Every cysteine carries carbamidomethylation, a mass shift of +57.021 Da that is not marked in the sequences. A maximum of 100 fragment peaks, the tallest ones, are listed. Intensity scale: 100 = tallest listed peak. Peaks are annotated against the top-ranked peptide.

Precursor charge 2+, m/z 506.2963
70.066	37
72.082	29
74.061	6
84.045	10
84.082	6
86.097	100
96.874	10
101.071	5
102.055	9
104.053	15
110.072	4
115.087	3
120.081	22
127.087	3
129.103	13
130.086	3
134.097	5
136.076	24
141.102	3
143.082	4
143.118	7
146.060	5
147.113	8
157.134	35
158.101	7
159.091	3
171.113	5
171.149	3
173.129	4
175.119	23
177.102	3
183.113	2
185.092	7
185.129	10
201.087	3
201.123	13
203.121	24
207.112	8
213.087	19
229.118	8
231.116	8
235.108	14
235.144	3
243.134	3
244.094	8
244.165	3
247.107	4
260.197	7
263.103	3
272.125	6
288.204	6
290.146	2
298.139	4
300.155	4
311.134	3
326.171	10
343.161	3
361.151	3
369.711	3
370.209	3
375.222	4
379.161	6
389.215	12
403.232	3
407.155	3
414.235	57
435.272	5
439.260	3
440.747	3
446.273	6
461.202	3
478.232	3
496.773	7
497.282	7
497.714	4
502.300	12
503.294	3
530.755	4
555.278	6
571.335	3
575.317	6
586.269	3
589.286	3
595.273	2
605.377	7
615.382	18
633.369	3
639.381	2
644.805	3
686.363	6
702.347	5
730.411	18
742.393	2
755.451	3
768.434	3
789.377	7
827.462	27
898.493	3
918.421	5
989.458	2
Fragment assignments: imm L/I at 86.097, y7++ at 414.235, imm P at 70.066, a2 at 157.134, imm V at 72.082, y7 at 827.462, y1 at 175.119, int. PD at 213.087, y5 at 615.382, y6 at 730.411, int. DL-CO at 201.123, y4 at 502.300, y3 at 389.215, int. IPD at 326.171, b2 at 185.129, int. DL at 229.118, int. PD-CO at 185.092, y2 at 290.146
Best hit: AIPDLIVDR (confidence 0.99)
Modified residues: none
Calculated monoisotopic mass: 1010.5760 Da
Intensity explained: 49%
Cleavages seen: 7 of 8
Probably mixed in: MVVEAAESFGWHR, charge 3, m/z 506.91; its peaks: b2 at 231.116, y4 at 555.278, y5 at 702.347, y6 at 789.377, y7 at 918.421, y8 at 989.458

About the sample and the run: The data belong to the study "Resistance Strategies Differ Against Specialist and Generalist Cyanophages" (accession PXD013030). The sample: organism: Synechococcus; treatment: cyanophage infection. The enzyme used for digestion was trypsin. Spectra were recorded on Q Exactive using HCD fragmentation.